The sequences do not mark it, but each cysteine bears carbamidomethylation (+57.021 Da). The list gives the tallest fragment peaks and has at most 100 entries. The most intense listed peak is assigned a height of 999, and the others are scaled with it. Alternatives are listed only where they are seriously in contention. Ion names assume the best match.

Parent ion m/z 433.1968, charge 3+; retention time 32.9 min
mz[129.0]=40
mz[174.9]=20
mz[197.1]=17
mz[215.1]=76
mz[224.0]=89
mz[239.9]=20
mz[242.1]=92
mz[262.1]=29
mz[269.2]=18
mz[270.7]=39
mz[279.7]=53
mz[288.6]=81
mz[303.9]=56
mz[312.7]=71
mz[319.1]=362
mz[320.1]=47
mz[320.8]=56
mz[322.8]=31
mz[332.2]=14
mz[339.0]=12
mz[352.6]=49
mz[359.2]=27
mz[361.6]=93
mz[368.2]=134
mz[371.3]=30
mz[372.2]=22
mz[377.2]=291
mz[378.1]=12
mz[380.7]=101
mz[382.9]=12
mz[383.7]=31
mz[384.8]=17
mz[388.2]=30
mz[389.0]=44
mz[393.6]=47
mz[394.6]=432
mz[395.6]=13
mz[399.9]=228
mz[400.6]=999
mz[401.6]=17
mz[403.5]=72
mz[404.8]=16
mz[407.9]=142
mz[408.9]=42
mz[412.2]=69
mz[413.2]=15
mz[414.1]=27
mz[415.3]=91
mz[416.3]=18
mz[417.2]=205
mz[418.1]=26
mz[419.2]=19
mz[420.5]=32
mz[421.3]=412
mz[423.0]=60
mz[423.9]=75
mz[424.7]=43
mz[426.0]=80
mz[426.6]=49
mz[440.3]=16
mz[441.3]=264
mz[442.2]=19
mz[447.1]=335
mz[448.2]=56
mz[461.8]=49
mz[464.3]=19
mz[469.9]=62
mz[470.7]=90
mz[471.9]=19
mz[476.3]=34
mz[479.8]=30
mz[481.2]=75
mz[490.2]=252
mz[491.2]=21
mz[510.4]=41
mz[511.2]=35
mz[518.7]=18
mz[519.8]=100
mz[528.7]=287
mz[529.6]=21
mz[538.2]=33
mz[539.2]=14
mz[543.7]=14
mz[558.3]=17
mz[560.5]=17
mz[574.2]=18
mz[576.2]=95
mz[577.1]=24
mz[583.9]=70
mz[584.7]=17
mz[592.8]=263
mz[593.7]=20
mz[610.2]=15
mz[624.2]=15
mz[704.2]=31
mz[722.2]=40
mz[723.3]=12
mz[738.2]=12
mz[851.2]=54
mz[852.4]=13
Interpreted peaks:
- y1, 174.9
- y2, 262.1
- y3, 319.1
- y4, 447.1
- y5, 576.2
- y5^2, 288.6
- y7^2, 380.7
- y9^2, 528.7
- y10^2, 592.8
- b2, 242.1
- b4, 538.2
- b6, 722.2
- b6^2, 361.6
- b7, 851.2
- b7^2, 426.0
- b8^2, 490.2
- y8-H3PO4^2, 415.3
- y9-H3PO4^2, 479.8
- y9-H2O^2, 519.8
- b6-H3PO4^2, 312.7
- b7-H3PO4^2, 377.2
- b7-H2O^2, 417.2
- b8-H3PO4^2, 441.3
- b9-H3PO4^2, 469.9
- b2-H2O or y4^2, 224.0
- parent-H3PO4^3, 400.6
- y4 isotope, 448.2
- b4 isotope, 539.2
- y5 isotope, 577.1
- b6 isotope, 723.3
- b7 isotope, 852.4
Best candidate: IKES[Phospho]PSEQGSR
How sure: 99%
Not ruled out: none in contention
Modifications: phosphorylation on S4; Theoretical neutral mass: 1296.5711 Da; Mass error: -2.0 ppm; Matched intensity: 57%; Backbone bonds with an ion: 8 of 10; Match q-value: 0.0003; Protein's organism: Mus musculus

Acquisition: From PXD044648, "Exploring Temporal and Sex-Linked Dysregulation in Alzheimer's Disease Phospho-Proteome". Sampled organism(s): Mus musculus. Sample details: material: hippocampus; time: 9 months of age; extract: TiO2-enriched phosphopeptides. Peptides were produced with trypsin as the protease. The mass spectrometer used was LTQ Orbitrap Elite, with CID as the fragmentation method. Expect fragment mass errors of up to 0.5 m/z.